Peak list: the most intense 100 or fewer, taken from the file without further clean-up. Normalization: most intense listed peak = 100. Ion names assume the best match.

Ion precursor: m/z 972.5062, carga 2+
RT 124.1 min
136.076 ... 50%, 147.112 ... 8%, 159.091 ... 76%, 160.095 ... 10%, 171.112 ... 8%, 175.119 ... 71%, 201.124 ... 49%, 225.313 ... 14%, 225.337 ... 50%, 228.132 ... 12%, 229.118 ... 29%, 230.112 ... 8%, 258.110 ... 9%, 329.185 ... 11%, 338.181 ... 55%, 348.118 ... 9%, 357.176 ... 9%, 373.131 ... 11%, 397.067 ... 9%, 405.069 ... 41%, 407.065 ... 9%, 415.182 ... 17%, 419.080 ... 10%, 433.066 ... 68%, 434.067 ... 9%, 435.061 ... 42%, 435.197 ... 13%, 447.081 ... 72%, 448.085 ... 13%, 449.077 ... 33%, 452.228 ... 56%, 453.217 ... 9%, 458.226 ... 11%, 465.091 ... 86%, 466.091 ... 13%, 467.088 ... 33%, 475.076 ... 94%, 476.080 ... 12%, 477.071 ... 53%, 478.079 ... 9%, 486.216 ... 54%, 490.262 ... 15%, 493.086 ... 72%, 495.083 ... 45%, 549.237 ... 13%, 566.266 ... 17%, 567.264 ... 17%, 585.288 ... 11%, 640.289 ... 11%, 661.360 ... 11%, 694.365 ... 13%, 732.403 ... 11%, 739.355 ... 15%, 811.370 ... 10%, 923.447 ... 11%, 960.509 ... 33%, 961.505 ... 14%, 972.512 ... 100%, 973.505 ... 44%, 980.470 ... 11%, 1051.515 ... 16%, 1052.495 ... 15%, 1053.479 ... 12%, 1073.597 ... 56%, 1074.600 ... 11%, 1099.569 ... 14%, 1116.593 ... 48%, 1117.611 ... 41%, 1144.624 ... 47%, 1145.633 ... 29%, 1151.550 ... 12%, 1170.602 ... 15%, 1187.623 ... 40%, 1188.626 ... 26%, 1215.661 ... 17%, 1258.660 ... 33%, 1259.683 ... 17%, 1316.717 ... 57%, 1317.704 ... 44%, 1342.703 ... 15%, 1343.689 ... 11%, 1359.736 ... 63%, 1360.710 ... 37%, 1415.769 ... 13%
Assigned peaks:
175.119  y(1)
490.262  y(4)
661.360  y(5)
732.403  y(6)
960.509  y(8)
1116.593  y(10)
1187.623  y(11)
1258.660  y(12)
1359.736  y(13)
229.118  b(2)
415.182  b(4)
486.216  b(5)
585.288  b(6)
1099.569  y(10)-17
1170.602  y(11)-17
1342.703  y(13)-17
739.355  b(8)-18
201.124  a(2)
458.226  a(5)
228.132  internal AGV
258.110  internal ADA
357.176  internal ADAV
961.505  y(8) M+1
1188.626  y(11) M+1
Interpretation: DIADAVTAAGVEVAK(carb)SEVR [highly likely]
Molecular formula: C81H138N24O31 | Mass error: +1.0 ppm | Share of listed intensity explained: 26% | Measured neutral mass: 1942.998 Da

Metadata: The proteins had been digested by trypsin. Acquisition details: instrument Q Exactive HF, fragmentation HCD.